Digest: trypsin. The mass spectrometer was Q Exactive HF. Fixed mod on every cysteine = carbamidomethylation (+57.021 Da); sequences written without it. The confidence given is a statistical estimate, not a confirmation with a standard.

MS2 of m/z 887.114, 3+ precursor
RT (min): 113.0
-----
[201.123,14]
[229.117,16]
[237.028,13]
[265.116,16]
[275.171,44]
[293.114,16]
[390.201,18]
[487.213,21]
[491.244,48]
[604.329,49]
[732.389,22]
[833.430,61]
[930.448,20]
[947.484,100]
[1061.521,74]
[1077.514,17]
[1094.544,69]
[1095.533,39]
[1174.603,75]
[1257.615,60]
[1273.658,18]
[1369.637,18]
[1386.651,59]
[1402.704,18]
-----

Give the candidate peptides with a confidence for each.
YGIGLAKGDDALVEYFNTQLTDGAK
How sure: near certain, 99%

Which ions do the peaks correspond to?
201.123: y2-NH3; 229.117: internal-VE; 265.116: internal-EY-CO; 275.171: y3; 293.114: internal-EY; 390.201: y4; 491.244: y5; 604.329: y6; 732.389: y7; 833.430: y8; 930.448: y9-NH3; 947.484: y9; 1061.521: b11; 1077.514: y10-NH3; 1094.544: y10; 1174.603: b12; 1257.615: y11; 1273.658: b13; 1369.637: y12-NH3; 1386.651: y12; 1402.704: b14

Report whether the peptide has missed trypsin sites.
1 left uncut: after K7.

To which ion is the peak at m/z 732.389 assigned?
The annotation at m/z 732.389 is y7, which stands for the last 7 residues (QLTDGAK), charge 1+.